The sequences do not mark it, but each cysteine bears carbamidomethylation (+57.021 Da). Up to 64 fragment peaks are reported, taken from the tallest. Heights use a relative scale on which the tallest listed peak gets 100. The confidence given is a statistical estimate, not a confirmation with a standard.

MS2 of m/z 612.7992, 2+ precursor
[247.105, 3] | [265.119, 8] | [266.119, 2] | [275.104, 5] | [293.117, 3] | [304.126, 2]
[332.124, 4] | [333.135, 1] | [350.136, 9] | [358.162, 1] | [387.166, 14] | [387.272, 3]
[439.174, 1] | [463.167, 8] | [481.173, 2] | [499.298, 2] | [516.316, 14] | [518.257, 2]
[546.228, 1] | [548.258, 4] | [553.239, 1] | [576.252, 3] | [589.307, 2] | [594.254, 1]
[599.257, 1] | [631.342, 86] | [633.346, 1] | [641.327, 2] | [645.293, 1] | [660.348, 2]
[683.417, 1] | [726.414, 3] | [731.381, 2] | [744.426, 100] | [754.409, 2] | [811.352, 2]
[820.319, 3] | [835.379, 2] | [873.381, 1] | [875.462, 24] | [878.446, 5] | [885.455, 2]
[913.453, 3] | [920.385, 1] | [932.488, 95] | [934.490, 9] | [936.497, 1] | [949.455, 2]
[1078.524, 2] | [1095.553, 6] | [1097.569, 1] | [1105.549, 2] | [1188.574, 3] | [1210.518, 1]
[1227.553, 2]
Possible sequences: {"EYGMIDEVLR": "99%"}
Modifications: none; Error: -1.4 ppm; Share of listed intensity explained: 82%; From protein: ATP-dependent Clp protease proteolytic subunit (clpP, A0A1M6RHV8)
Fragment matches: a2 (265.12); b2-H2O (275.10); b2 (293.12); b3-H2O (332.12); b3 (350.14); internal IDE (358.16); y3 (387.27); b4-H2O (463.17); b4 (481.17); y4 (516.32); b5-H2O (576.25); b5 (594.25); y5 (631.34); y6-H2O (726.41); y6 (744.43); b7-H2O (820.32); y7 (875.46); y8 (932.49); y9-NH3 (1078.52); y9 (1095.55)
Likely interfering peptide: YLAM[+15.9949]AAWLDR/2 at m/z 613.30, with y4 (589.31); y5 (660.35); y6 (731.38); y8 (949.46)

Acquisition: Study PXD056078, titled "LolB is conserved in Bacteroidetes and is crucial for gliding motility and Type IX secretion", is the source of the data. Sample source (organism): Flavobacterium johnsoniae. Peptides were generated by digestion with trypsin. The instrument was timsTOF Pro.